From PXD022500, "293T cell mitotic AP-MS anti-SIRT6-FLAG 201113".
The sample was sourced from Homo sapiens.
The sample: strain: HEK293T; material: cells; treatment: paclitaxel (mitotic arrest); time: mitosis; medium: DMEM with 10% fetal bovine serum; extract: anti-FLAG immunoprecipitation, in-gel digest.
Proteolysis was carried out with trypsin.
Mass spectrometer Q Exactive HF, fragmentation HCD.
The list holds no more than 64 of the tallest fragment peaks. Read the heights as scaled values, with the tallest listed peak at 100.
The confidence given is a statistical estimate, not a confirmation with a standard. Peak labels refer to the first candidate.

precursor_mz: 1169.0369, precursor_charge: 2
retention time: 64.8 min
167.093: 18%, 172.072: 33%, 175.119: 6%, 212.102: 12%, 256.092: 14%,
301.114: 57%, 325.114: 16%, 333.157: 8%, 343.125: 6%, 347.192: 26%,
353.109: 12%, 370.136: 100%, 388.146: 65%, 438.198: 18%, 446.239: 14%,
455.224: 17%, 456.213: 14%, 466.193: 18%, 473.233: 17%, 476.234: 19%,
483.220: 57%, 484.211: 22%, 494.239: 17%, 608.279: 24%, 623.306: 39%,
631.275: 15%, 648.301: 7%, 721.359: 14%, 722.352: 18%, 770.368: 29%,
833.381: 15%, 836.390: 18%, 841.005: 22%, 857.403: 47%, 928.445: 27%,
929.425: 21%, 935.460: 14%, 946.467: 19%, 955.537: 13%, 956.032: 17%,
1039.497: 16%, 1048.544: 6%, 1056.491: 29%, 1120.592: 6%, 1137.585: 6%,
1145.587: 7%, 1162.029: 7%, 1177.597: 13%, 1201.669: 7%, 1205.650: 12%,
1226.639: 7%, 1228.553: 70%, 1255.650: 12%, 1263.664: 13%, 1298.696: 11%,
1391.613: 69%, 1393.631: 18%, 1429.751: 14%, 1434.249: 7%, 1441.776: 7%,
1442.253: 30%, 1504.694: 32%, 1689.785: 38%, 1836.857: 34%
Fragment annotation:
370.136	b4-H2O
1228.553	y11
1391.613	y12
388.146	b4
483.220	b5-H2O
301.114	b3
857.403	y7
623.306	y5
1689.785	y15
1836.857	y16
172.072	b2
1504.694	y13
770.368	y6
1056.491	y9
928.445	y8
347.192	y3
929.425	b9-NH3
476.234	y4
946.467	b9
836.390	y15-H2O^2+
833.381	b8
446.239	int IFGQ
333.157	int FGQ
648.301	b6
Leading candidate: (+57.02)-GGESIFGQLYGDQASFFEAEK (prob. 70%); or anything else (prob. 30%)
Neutral mass: 2336.059 Da